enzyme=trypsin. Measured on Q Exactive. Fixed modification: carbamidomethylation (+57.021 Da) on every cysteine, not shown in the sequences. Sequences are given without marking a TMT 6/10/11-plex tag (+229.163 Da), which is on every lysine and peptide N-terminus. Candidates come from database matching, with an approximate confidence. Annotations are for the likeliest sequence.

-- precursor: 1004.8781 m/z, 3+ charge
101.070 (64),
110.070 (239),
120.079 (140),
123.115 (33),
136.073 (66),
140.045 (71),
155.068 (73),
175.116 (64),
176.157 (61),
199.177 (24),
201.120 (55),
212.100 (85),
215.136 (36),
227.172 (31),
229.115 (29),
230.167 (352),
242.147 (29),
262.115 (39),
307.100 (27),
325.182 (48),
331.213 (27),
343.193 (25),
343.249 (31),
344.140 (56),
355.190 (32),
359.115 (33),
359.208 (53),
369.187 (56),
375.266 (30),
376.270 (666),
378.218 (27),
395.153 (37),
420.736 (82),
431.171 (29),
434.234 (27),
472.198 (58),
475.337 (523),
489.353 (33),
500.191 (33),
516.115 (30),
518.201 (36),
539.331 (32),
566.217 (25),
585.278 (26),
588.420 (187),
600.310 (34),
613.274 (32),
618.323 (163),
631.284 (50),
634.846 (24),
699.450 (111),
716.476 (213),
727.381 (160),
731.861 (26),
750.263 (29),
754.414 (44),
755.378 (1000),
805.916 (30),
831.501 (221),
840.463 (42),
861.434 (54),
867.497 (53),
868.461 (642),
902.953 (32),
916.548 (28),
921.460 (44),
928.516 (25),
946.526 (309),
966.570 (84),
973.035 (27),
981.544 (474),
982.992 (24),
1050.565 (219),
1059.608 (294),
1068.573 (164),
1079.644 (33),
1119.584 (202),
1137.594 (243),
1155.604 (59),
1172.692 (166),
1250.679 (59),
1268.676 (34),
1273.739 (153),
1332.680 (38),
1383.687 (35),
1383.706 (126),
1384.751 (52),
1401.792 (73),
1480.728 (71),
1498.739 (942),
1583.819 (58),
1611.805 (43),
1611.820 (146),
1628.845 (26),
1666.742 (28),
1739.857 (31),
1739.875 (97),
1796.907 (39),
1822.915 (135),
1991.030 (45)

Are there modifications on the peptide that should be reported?
No, none.

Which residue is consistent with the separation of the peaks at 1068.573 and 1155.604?
The gap is 87.031, which matches serine (S), residue mass 87.032.

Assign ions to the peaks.
y1 = 376.270, y2 = 475.337, y3 = 588.420, y4 = 716.476, y5 = 831.501, y6 = 946.526, y7 = 1059.608, y8 = 1172.692, y9 = 1273.739, y10 = 1401.792, b1 = 359.208, b4 = 618.323, b5 = 755.378, b6 = 868.461, b7 = 981.544, b8 = 1068.573, b9 = 1155.604, b10^2 = 634.846, b11 = 1383.706, b12 = 1498.739, b13 = 1611.820, b14 = 1739.875, y4-NH3 = 699.450, y6-H2O = 928.516, y21-NH3^2 = 1268.676, b4-H2O = 600.310, b5-H2O^2 = 369.187, b8-H2O = 1050.565, b9-H2O = 1137.594, b10-H2O = 1250.679, b12-H2O = 1480.728, b14-H2O^2 = 861.434, b15-H2O = 1822.915, a1 = 331.213, a5 = 727.381, a6 = 840.463, a13 = 1583.819, IL-CO internal = 199.177, LS internal = 201.120, TL internal = 215.136, IL internal = 227.172, ID internal = 229.115, IQ internal = 242.147, IQT-H2O internal = 325.182, IQT internal = 343.193, IDD internal = 344.140, DDQ internal = 359.115, SIDD internal = 431.171, DDIQ internal = 472.198, imm Q = 101.070, imm H = 110.070, whole tag = 230.167

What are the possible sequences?
ETGTHILSSIDDIQTLLDDQIVK, good, 90%

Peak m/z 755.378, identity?
m/z 755.378 is identified as b5, representing the first 5 residues (ETGTH), charge 1+.

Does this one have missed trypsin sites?
None.